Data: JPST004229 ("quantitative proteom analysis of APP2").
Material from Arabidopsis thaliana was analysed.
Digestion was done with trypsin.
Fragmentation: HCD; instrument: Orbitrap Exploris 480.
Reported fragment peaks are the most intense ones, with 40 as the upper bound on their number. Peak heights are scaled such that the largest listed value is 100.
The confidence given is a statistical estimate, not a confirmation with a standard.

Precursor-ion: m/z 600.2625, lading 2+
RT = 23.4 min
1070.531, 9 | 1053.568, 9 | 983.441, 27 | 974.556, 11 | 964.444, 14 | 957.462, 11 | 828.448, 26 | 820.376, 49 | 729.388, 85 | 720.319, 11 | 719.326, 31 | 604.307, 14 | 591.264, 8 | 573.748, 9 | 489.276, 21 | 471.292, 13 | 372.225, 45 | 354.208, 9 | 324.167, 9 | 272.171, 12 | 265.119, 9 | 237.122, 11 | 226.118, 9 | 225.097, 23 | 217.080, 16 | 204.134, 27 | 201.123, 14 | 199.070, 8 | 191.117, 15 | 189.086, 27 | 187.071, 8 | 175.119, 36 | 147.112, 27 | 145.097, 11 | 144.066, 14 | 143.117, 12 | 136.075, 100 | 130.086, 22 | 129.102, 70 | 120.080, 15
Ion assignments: y1 at 175.119 | y4 at 489.276 | y5 at 604.307 | y6 at 719.326 | y7 at 820.376 | y8 at 983.441 | b2 at 217.080 | b2-H2O at 199.070 | a2 at 189.086 | precursor-H2O^2+ at 591.264 | immonium Y at 136.075
Rank 1: DTYTDDLNSR, 99%
Mods: none | Formula: C48H74N14O22 | Mass error: +0.2 ppm | Precursor neutral mass: 1198.510 Da | Order taken from the database: D1-T2, L7-S9